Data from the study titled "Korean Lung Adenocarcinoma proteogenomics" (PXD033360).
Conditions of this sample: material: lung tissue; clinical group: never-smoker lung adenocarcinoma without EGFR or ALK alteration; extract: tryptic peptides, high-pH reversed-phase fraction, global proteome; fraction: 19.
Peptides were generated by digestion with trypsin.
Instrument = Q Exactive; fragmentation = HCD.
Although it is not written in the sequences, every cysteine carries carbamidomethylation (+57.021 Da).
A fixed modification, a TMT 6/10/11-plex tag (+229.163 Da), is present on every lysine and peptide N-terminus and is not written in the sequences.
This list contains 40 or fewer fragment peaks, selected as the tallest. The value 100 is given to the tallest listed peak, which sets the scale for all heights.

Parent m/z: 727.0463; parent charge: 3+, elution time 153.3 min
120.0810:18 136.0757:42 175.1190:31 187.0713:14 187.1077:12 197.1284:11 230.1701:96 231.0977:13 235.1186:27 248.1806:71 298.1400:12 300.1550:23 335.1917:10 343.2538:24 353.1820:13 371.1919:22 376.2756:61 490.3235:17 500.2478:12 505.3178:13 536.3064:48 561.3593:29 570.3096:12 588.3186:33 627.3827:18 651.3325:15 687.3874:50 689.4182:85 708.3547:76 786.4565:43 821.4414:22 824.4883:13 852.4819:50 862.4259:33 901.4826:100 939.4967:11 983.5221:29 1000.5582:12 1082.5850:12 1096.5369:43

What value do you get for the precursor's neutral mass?
Neutral mass = 3 × (m/z − 1.00728) = 2178.117 Da.

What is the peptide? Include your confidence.
EQTVVDVTEQLGDCK [0.99]

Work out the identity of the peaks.
mz,ion
376.2756,y1
536.3064,y2
651.3325,y3
708.3547,y4
821.4414,y5
588.3186,b3
687.3874,b4
786.4565,b5
901.4826,b6
1000.5582,b7
570.3096,b3-H2O
983.5221,b7-NH3
353.1820,int. EQL-H2O
371.1919,int. EQL
230.1701,tag ion